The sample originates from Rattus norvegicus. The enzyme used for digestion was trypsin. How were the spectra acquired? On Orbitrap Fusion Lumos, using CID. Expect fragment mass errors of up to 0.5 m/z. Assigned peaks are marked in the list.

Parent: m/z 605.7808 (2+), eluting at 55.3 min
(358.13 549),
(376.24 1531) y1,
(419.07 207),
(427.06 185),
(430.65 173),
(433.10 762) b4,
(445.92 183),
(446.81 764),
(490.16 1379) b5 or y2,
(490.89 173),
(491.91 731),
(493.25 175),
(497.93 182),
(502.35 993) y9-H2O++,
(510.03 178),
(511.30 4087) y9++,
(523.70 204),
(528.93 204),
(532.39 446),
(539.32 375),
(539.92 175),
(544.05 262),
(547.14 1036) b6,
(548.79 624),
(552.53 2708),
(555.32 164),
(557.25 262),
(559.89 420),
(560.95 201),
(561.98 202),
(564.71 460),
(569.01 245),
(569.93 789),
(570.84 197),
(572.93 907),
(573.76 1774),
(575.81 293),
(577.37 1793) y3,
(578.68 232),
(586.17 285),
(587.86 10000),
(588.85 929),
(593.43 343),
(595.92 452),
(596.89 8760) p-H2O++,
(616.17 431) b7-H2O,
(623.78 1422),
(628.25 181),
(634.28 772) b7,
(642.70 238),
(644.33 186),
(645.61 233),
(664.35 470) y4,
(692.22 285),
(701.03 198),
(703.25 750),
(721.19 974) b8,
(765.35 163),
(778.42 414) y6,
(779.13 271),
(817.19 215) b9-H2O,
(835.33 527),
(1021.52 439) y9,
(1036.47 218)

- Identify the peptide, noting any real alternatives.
  [+42.0106]-M[+15.9949]EGGGGSSNK[+229.1629] (almost certain, 99%)

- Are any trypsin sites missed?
  Missed cleavages: none.

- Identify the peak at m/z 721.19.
  m/z 721.19: b8, the first 8 residues (MEGGGGSS), charge 1+.

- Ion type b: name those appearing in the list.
  b4, b6, b7 and b8.

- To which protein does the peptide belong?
  Mitochondrial import inner membrane translocase subunit Tim23 (Timm23, O35093), residues 1 to 10 (other genes whose proteins hold it: 1).